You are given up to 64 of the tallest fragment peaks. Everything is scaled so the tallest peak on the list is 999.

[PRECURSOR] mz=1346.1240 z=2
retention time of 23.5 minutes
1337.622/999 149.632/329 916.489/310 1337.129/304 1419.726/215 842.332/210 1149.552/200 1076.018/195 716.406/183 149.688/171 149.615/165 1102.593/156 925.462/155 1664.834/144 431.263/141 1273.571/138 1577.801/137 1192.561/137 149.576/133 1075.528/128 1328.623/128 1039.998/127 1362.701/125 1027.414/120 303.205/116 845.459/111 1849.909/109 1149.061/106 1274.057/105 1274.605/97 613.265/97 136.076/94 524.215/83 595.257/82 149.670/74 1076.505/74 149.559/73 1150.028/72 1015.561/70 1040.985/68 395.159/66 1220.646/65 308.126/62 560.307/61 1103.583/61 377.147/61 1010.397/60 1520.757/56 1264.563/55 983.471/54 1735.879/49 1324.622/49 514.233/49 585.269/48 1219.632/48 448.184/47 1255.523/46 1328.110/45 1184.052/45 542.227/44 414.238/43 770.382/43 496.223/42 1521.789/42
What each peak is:
303.205,y(3)
431.263,y(4)
560.307,y(5)
716.406,y(6)
845.459,y(7)
916.489,y(8)
1015.561,y(9)
1102.593,y(10)
1362.701,y(12)
1419.726,y(13)
1577.801,y(15)
1664.834,y(16)
1735.879,y(17)
1849.909,y(18)
925.462,y(18)^2+
1039.998,y(20)^2+
1075.528,y(21)^2+
1149.061,y(22)^2+
1192.561,y(23)^2+
308.126,b(3)
395.159,b(4)
542.227,b(5)
613.265,b(6)
842.332,b(8)
1027.414,b(10)
414.238,y(4)-NH3
1184.052,y(23)-NH3^2+
377.147,b(4)-H2O
524.215,b(5)-H2O
595.257,b(6)-H2O
1010.397,b(10)-NH3
1264.563,b(25)-NH3^2+
514.233,a(5)
585.269,a(6)
1337.129,precursor-H2O^2+
1337.622,precursor-NH3^2+
448.184,int FAND
136.076,imm. Y
Hits:
1. SGYSFANDNASGTGPYSVAEREQGVK, 99%
Mods: none
Molecular formula: C114H171N33O43
Precursor error: +4.7 ppm
Intensity explained: 67%
From protein: Oligopeptide/dipeptide ABC transporter, periplasmic oligopeptide/dipeptide-binding protein (DVU_0169, Q72FP4)
Taxon: Nitratidesulfovibrio vulgaris
Observed mass: 2690.233 Da

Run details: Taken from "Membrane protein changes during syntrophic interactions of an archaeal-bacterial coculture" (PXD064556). Species listed for the study: Nitratidesulfovibrio vulgaris str. Hildenborough and Methanococcus maripaludis S2. Conditions of this sample: material: whole cells; medium: CCMA medium, anaerobic, 37 °C; time: stationary phase. Digestion enzyme: trypsin. Instrument: Orbitrap Exploris 480, HCD.